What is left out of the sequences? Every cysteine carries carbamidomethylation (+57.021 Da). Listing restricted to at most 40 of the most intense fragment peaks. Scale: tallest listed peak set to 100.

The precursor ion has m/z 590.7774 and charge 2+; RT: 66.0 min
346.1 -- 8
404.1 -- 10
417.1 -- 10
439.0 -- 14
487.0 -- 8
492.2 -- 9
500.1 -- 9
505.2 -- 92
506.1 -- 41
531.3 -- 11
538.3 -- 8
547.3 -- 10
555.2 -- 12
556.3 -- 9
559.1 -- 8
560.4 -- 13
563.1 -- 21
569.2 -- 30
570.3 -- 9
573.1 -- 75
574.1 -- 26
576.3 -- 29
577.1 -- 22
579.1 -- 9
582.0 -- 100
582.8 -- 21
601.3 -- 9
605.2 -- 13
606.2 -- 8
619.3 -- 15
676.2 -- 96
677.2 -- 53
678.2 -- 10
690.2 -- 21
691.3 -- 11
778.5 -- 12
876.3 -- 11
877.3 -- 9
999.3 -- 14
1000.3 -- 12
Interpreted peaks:
  404.1 y4
  505.2 y5 +T
  576.3 y6 +A
  605.2 b5
  676.2 b6 +A
  876.3 b8 +TV
  582.0 precursor-H2O²⁺
  506.1 y5 13C
  677.2 b6 13C
Best hit: DLNDFATVNAT
ID confidence: likely, 65%
Runners-up: none found

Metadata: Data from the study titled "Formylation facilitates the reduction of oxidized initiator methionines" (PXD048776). In terms of species, the sample is from Escherichia coli. Sample conditions: method: C18 nanoLC, Orbitrap Fusion Lumos, positive mode, DDA CID. Proteolytic enzyme: trypsin. MS/MS fragmentation: CID. Fragment m/z values are accurate only to about 0.5.